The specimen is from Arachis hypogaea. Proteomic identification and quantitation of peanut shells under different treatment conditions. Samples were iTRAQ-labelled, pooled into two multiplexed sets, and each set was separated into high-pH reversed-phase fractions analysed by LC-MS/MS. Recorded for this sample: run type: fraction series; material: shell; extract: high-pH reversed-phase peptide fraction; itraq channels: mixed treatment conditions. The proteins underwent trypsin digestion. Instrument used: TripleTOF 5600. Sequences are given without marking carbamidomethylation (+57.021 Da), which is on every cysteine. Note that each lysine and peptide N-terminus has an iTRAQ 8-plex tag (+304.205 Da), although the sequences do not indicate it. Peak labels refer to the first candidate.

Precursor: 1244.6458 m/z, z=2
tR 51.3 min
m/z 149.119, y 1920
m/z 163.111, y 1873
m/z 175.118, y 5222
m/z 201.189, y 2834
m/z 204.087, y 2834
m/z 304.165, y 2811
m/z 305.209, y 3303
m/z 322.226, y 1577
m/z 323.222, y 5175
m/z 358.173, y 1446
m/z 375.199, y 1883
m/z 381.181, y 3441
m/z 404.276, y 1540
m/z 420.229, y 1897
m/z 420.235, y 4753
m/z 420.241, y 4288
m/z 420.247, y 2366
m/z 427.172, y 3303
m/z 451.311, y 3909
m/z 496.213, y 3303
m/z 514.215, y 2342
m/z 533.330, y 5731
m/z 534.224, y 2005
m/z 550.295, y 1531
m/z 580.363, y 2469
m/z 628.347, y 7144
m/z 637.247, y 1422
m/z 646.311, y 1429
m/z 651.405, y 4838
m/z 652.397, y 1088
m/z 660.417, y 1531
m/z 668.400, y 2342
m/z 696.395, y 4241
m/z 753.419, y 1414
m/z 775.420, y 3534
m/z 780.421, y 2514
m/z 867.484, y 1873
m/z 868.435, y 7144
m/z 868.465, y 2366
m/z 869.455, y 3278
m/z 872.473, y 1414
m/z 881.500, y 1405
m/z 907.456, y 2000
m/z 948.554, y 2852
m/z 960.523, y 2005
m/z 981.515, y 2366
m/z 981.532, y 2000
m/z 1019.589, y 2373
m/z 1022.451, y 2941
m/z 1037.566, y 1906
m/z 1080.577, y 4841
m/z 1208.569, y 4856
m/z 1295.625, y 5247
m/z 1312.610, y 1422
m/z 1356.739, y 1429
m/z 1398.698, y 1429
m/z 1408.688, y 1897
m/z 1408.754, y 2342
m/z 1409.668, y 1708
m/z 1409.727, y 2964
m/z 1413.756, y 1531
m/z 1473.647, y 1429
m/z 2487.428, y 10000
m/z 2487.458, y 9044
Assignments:
y1 +R 175.118
y6 628.347
y7 +F 775.420
y12 1208.569
y13 +S 1295.625
y14 +L 1408.688
b1 +D 420.241
b2 +L 533.330
b3 +Y 696.395
b4 +G 753.419
b5 +N(deam) 868.435
b6 +I 981.515
b7 +V 1080.577
a3 668.400
Rank 1: DLYGN(deam)IVLSGGSTMFPGIADR (99%)
Theoretical neutral mass: 2487.2622 Da | Error: +6.0 ppm | Explained intensity: 32% | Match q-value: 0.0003 | Order not fixed by the main ion series: G10-M14, P16-D20